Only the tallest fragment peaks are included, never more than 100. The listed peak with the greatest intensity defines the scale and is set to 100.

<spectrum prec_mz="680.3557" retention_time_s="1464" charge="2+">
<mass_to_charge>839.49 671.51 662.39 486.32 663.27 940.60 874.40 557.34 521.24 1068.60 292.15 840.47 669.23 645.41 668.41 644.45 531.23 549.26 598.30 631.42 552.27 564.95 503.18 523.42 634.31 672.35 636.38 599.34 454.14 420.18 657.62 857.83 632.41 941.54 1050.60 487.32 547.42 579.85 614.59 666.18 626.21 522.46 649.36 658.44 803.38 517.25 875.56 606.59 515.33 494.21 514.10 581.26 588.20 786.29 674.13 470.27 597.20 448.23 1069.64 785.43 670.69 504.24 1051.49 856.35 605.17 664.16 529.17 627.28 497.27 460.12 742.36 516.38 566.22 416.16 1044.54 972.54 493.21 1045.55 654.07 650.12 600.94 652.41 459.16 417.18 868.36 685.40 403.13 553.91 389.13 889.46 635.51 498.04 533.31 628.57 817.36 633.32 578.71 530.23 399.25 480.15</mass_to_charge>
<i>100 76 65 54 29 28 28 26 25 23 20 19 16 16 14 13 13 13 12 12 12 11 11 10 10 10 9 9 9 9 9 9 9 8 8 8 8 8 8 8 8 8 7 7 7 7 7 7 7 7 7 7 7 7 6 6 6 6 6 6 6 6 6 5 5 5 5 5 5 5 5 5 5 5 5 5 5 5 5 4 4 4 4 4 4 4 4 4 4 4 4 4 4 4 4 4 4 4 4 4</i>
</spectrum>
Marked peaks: b2 = 292.15 | b3-NH3 = 403.13 | b3 = 420.18 | y4 = 486.32 | y4 iso1 = 487.32 | a4 = 493.21 | b4-H2O = 503.18 | b4 = 521.24 | y5 = 557.34 | y6-NH3 = 668.41 | prec-H2O(2+) = 671.51 | y6 = 685.40 | y7 = 742.36 | b7-H2O = 785.43 | b7 = 803.38 | y8 = 839.49 | y8 iso1 = 840.47 | b8-H2O = 856.35 | b8 = 874.40 | b8 iso1 = 875.56 | y9 = 940.60 | y9 iso1 = 941.54 | y10-H2O = 1050.60 | y10 = 1068.60 | y10 iso1 = 1069.64
Rank 1: YQQTPGQAPRTL, very strong, 99%
PTMs: none
Monoisotopic mass: 1358.6943 Da
Precursor mass error: +1.9 ppm
Protein match: Immunoglobulin lambda variable 8-61 (IGLV8-61, A0A075B6I0)
Taxon: Homo sapiens
Observed mass: 1358.697 Da
Residues whose order the peaks leave open: Y1-Q2, P9-L12

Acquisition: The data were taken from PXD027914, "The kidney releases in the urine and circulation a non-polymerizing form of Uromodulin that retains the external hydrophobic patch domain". Derived from Homo sapiens. Experimental condition: method: Orbitrap Fusion Lumos, chymotrypsin digest, CID. Proteins were digested with chymotrypsin. Dissociation method: CID. Low-resolution MS/MS; allow 0.5 m/z on fragment masses.